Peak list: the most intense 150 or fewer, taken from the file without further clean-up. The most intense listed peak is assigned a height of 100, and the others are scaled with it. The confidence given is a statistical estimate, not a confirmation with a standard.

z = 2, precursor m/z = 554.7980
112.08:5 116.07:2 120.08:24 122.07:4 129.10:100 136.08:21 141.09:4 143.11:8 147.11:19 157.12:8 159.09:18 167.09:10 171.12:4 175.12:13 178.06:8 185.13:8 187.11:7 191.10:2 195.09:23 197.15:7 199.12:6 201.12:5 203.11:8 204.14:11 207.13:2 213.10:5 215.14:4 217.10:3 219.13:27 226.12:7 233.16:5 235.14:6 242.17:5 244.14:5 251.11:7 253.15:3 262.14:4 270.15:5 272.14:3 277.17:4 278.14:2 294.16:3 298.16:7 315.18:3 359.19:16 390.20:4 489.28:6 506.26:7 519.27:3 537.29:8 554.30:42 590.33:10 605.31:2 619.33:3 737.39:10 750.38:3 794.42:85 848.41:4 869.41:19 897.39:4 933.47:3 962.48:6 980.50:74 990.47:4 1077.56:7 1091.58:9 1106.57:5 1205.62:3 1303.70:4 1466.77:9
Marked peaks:
m/z 120.08: imm F
m/z 159.09: imm W
m/z 175.12: y1
m/z 298.16: b2-17
m/z 315.18: b2
m/z 489.28: y4
m/z 519.27: b4
m/z 590.33: y5
m/z 737.39: y6
m/z 794.42: y7
m/z 962.48: y8-18
m/z 980.50: y8
Candidates:
1) KWGFTSLNR: 0.99
Molecular formula: C51H77N15O13
Theoretical neutral mass: 1107.5825 Da
Intensity explained: 33%
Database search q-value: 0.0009
Measured neutral mass: 1107.581 Da
Residues the ladder does not order: S6-N8

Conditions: Enzyme: trypsin.